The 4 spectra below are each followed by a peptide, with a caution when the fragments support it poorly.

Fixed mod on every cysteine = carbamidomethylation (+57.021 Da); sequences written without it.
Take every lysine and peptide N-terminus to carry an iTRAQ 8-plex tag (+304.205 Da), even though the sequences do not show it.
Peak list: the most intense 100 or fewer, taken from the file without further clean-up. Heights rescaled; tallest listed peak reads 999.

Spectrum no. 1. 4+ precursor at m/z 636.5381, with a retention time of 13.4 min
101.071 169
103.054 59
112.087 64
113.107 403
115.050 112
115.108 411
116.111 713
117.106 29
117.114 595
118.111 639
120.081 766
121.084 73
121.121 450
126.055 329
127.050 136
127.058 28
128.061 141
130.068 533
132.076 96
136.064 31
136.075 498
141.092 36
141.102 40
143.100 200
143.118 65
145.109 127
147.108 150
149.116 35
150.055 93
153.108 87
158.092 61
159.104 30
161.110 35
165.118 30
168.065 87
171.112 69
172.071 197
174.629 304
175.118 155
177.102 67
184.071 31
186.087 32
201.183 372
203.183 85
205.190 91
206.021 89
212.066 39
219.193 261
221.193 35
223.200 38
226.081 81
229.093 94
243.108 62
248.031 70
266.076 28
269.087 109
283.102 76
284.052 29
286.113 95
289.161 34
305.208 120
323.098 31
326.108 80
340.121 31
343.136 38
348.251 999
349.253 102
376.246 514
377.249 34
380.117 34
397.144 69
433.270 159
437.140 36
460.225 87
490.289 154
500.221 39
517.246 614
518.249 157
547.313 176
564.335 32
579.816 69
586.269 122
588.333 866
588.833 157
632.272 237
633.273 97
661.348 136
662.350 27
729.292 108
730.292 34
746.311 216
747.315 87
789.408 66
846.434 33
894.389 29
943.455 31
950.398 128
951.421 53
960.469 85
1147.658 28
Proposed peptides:
1) AGGGNQGNYGGNNQGFNN(deam)GGNNR	high
Modified residues: deamidation on N18 | Mass error: -0.1 ppm | Bond coverage: 15 of 22 | Residues whose order the peaks leave open: Y9-Q14, G15-F16, G20-N21
Explained peaks: 348.251 = a1 | 116.111 = tag reporter | 118.111 = tag reporter | 517.246 = y5 | 117.114 = tag reporter | 376.246 = b1 | 136.075 = immonium Y | 121.121 = tag reporter | 115.108 = tag reporter | 113.107 = tag reporter | 632.272 = y6 | 746.311 = y7 | 172.071 = internal GGG | 547.313 = b4 | 101.071 = immonium Q | 433.270 = b2 | 518.249 = y5 isotope | 175.118 = y1 | 490.289 = b3 | 661.348 = b5 | 950.398 = y9 | 729.292 = y7-NH3 | 349.253 = a1 isotope | 633.273 = y6 isotope | 286.113 = internal GNN | 229.093 = internal GGN | 460.225 = y4 | 747.315 = y7 isotope | 960.469 = b8 | 789.408 = b6 | 112.087 = immonium R-NH3 | 158.092 = y1-NH3 | 500.221 = y5-NH3 | 343.136 = internal GGNN | 730.292 = y7-NH3 isotope | 377.249 = b1 isotope | 289.161 = y2 | 846.434 = b7 | 943.455 = b8-NH3 | 117.106 = tag reporter | 662.350 = b5 isotope

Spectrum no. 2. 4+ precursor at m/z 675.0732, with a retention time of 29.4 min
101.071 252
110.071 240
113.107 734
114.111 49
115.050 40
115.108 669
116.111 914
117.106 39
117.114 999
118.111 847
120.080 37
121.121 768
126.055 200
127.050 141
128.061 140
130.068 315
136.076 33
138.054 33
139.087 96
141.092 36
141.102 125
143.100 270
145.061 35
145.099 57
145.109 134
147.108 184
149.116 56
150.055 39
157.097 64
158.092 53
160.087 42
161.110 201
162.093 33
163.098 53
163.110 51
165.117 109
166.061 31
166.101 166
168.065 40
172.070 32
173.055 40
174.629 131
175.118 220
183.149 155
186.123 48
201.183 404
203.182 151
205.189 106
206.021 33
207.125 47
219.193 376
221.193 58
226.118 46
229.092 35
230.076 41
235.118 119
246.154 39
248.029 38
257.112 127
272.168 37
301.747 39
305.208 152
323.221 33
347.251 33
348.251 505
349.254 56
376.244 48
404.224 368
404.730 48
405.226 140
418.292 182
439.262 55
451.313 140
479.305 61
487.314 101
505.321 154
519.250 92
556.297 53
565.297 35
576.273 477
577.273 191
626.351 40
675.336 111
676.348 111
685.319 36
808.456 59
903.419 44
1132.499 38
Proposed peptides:
1) LSPHS(ph)PHSPIQGGN(deam)GGNVGDGTAR	medium
2) LSPHS(ph)PHSPIQGGNGGNVGDGTAR via the M+1 peak	very low
A deamidated peptide is hard to tell from a heavier isotope of the unmodified one.
Explained peaks (best match): 117.114 = tag reporter | 116.111 = tag reporter | 118.111 = tag reporter | 121.121 = tag reporter | 113.107 = tag reporter | 115.108 = tag reporter | 576.273 = y6 | 404.224 = y4 | 101.071 = immonium Q | 110.071 = immonium H | 175.118 = y1 | 577.273 = y6 isotope | 418.292 = b1 | 505.321 = b2 | 305.208 = whole tag | 405.226 = y4 isotope | 487.314 = b2-H2O | 519.250 = y5 | 808.456 = b5-H3PO4 | 158.092 = y1-NH3 | 114.111 = tag reporter | 903.419 = y10 | 230.076 = internal GGN(deam) | 117.106 = tag reporter | 246.154 = y2 | 1132.499 = y13 | 565.297 = b8-H3PO4++ | 229.092 = internal GGN

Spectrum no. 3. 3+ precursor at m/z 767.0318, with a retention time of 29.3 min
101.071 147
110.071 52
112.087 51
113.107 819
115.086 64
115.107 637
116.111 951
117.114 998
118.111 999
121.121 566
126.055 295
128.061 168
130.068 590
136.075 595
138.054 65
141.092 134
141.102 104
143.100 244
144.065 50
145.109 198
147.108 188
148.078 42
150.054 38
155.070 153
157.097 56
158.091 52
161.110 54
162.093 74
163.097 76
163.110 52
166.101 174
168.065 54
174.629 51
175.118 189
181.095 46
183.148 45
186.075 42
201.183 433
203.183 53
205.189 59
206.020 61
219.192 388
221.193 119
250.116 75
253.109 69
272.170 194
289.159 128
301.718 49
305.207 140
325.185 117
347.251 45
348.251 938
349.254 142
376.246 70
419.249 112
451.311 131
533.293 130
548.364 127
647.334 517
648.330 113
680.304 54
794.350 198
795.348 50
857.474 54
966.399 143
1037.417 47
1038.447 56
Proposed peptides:
1) NNNPLNYQAGN(deam)NYNNNR	fairly high
Modified residues: deamidation on N11 | Mass error: +2.4 ppm | Bond coverage: 10 of 16 | Protein: RNA helicase (mahe, Q9W3M7) | Taxon: Drosophila melanogaster | Residues whose order the peaks leave open: P4-L5, N6-Q8, G10-N11, Y13-N15
Explained peaks: 118.111 = tag reporter | 117.114 = tag reporter | 116.111 = tag reporter | 113.107 = tag reporter | 115.107 = tag reporter | 136.075 = immonium Y | 121.121 = tag reporter | 647.334 = b3 | 794.350 = y6 | 175.118 = y1 | 101.071 = immonium Q | 966.399 = y8 | 305.207 = whole tag | 533.293 = b2 | 289.159 = y2 | 325.185 = internal NPL | 419.249 = b1 | 857.474 = b5 | 680.304 = y5 | 158.091 = y1-NH3 | 112.087 = immonium R-NH3 | 795.348 = y6 isotope | 1037.417 = y9

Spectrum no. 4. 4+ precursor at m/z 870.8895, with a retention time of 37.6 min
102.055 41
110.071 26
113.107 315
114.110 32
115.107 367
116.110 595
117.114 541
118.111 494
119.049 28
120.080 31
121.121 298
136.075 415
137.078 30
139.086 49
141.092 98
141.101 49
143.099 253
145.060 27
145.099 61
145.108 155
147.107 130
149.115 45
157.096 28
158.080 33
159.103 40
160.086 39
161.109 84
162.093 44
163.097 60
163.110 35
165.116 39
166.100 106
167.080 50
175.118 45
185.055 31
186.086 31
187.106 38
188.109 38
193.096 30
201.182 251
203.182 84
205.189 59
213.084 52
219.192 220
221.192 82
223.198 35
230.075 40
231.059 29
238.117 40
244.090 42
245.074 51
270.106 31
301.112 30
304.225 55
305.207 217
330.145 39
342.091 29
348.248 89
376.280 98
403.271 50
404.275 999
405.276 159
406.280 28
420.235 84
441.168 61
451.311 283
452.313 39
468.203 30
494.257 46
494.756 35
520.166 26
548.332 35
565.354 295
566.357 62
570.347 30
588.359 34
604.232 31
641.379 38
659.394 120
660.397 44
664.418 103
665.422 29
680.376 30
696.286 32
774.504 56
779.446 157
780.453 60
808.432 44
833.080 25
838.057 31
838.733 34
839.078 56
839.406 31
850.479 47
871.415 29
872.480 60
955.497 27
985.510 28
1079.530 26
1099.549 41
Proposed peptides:
1) VPSAPDGGNYNEDDEDSN(deam)GYDNADVNK	low
2) VPSAPDGGNYNEDDEDSNGYDNADVNK via the M+1 peak	very low
3) VPSAPDGGNYN(deam)EDDEDSNGYDNADVNK	very low
A deamidated peptide is hard to tell from a heavier isotope of the unmodified one.
Explained peaks (best match): 404.275 = b1 | 116.110 = tag reporter | 117.114 = tag reporter | 118.111 = tag reporter | 136.075 = immonium Y | 115.107 = tag reporter | 113.107 = tag reporter | 121.121 = tag reporter | 565.354 = y2 | 451.311 = y1 | 305.207 = whole tag | 405.276 = b1 isotope | 779.446 = y4 | 659.394 = b4 | 664.418 = y3 | 376.280 = a1 | 566.357 = y2 isotope | 441.168 = internal PDGGN | 780.453 = y4 isotope | 850.479 = y5 | 660.397 = b4 isotope | 1099.549 = b9 | 102.055 = immonium E | 230.075 = internal DGG | 452.313 = y1 isotope | 641.379 = b4-H2O | 548.332 = y2-NH3 | 588.359 = b3 | 114.110 = tag reporter | 270.106 = internal PDG | 301.112 = internal DNA | 570.347 = b3-H2O | 468.203 = internal PSAPD | 137.078 = immonium Y isotope | 665.422 = y3 isotope | 985.510 = b8 | 406.280 = b1 2nd isotope

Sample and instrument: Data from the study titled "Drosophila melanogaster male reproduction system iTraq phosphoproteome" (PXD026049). Organism: Drosophila melanogaster. Sample conditions: material: male reproductive system (testis, accessory gland, ejaculatory duct, ejaculatory bulb); extract: TiO2 phosphopeptide enrichment; mixed conditions: Wolbachia wMel-infected and uninfected males, 3 replicates each. Protease for the digest: trypsin. Setup: Q Exactive HF, HCD.